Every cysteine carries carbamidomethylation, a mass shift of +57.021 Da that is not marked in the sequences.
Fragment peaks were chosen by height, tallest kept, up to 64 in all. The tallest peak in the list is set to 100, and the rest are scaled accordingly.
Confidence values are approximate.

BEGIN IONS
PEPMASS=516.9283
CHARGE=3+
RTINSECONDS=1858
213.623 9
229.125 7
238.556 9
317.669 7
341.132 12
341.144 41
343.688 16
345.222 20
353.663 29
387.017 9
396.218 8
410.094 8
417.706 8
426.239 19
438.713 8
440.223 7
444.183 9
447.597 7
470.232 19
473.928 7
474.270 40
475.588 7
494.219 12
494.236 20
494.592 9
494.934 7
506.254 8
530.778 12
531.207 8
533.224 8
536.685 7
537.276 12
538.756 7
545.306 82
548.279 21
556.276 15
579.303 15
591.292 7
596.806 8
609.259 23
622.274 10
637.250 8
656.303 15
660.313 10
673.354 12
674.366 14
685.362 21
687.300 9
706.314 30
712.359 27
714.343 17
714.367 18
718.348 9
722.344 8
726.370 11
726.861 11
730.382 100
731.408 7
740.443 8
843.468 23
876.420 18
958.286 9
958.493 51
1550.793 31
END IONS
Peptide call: PDQIHDIGQAEVAR (confidence 0.99)
Modified residues: none
Formula: C65H105N21O23
Calculated mass: 1547.7692 Da
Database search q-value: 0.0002
Species: Caulobacter vibrioides
Neutral mass: 1547.763 Da
Stretches of unproven order: D2-Q3, V12-R14
Ion assignments: 229.125 = y(4)-NH3++, 341.144 = b(3), 345.222 = y(3), 353.663 = b(6)++, 438.713 = b(8)++, 474.270 = y(4), 494.236 = b(9)-NH3++, 545.306 = y(5), 548.279 = y(10)++, 591.292 = b(5), 673.354 = y(6), 706.314 = b(6), 726.370 = y(13)++, 730.382 = y(7), 843.468 = y(8), 876.420 = b(8), 958.493 = y(9)

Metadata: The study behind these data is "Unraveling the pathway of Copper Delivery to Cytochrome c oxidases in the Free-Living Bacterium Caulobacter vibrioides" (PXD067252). Species sampled: Caulobacter vibrioides NA1000. Sample conditions: strain: NA1000; material: whole cells. The digesting enzyme was trypsin. Data were collected on timsTOF Pro.